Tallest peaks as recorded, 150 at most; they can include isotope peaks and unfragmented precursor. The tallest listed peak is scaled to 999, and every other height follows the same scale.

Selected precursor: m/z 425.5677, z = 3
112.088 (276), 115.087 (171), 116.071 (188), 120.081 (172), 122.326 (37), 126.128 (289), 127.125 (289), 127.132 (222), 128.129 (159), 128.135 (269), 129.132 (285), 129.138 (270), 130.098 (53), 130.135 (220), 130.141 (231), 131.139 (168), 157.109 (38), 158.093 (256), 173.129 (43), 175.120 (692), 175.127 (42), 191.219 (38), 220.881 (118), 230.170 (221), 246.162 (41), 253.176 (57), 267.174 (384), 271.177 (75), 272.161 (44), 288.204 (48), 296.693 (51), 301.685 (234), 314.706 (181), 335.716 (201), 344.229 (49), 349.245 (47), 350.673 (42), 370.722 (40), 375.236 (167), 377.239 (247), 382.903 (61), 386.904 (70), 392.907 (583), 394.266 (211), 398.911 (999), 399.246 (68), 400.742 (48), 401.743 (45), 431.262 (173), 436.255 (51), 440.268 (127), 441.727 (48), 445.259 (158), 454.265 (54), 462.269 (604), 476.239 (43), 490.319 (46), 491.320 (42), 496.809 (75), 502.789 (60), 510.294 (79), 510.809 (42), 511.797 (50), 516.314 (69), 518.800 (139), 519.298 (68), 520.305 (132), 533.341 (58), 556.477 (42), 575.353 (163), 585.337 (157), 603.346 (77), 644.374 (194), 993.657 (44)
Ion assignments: 175.120 y1+, 462.269 y4+, 392.907 parent-H3PO4+++, 267.174 b2++, 126.128 tag reporter, 127.125 tag reporter, 129.132 tag reporter, 112.088 Imm-R-NH3, 129.138 tag reporter, 128.135 tag reporter, 158.093 y1-NH3+, 377.239 b1+, 301.685 b3-H3PO4++, 130.141 tag reporter, 127.132 tag reporter, 230.170 cleaved tag, 130.135 tag reporter, 644.374 y6-H3PO4+, 120.081 Imm-F, 131.139 tag reporter, 375.236 y3+, 575.353 y5+, 128.129 tag reporter, 445.259 b6-H3PO4++, 271.177 y2-NH3+, 516.314 b2-NH3+, 533.341 b2+, 288.204 y2+, 441.727 b5-H2O++, 400.742 y7-H3PO4++, 349.245 a1+, 350.673 b3++, 157.109 y1-H2O+
Best hit: (tmt)-FRS(ph)LSSLR
How sure: almost certain, 99%
Formula: C50[13C]4H93N15[15N]O17P
Error: +5.2 ppm
Backbone bonds with an ion: 7 of 7
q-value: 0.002
Residues whose order the peaks leave open: none

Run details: The sample was sourced from Mus musculus. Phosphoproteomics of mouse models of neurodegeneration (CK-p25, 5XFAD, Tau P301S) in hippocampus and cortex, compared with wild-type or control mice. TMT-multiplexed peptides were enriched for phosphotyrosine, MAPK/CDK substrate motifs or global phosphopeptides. Sample details: method: TMT labelled, phosphopeptide enrichment, LC-MS/MS. Cleaved with trypsin. Fragmentation was carried out by HCD.